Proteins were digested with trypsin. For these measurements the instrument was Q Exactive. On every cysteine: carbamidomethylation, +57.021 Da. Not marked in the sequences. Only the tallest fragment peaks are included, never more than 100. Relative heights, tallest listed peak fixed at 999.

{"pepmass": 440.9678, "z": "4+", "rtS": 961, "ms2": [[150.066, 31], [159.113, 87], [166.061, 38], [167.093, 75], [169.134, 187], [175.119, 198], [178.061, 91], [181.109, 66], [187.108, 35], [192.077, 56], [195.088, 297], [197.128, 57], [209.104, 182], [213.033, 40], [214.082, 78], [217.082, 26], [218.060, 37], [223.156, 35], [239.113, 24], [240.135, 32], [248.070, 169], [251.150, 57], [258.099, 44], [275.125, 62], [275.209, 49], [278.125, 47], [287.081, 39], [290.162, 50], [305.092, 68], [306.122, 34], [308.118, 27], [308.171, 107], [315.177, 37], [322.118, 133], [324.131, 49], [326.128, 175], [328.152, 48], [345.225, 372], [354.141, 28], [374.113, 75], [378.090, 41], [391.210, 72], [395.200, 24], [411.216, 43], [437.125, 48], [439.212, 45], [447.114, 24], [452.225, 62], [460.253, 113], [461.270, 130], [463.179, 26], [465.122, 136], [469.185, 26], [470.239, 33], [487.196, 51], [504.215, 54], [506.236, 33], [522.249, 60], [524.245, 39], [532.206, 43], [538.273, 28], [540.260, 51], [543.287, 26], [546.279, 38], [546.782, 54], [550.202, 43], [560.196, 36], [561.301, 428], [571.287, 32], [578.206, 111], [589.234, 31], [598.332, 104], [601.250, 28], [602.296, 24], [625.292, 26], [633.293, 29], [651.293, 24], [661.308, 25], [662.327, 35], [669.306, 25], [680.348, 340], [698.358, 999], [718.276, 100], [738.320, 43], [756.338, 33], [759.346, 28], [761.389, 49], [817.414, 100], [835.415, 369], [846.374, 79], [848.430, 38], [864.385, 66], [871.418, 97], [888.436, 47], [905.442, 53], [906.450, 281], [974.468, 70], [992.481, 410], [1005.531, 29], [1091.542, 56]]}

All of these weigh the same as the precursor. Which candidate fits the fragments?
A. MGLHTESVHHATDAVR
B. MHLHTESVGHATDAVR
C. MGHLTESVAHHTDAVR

C (MGHLTESVAHHTDAVR). Ion matches (b and y): 12 for A, 6 for B and 14 for C.

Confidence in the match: 0.99
Peaks accounted for: y1 (175.119), y3 (345.225), y4 (460.253), y5 (561.301), y6 (698.358), y7 (835.415), y8 (906.450), y9 (1005.531), y10^2+ (546.782), b3 (326.128), b4 (439.212), b5 (540.260), b6 (669.306), b7 (756.338), y5-18 (543.287), y6-18 (680.348), y7-18 (817.414), y8-18 (888.436), y10-17^2+ (538.273), y11-18^2+ (602.296), b3-18 (308.118), b5-18 (522.249), b6-18 (651.293), b7-18 (738.320), a4 (411.216), internal SV-28 (159.113), internal GH-28 (167.093), internal AH-28 (181.109), internal SV (187.108), internal GH (195.088), internal AH (209.104), internal ES (217.082), internal HL-28 (223.156), internal HT (239.113), internal HL (251.150), internal HH (275.125), internal GHL (308.171), internal HTD (354.141)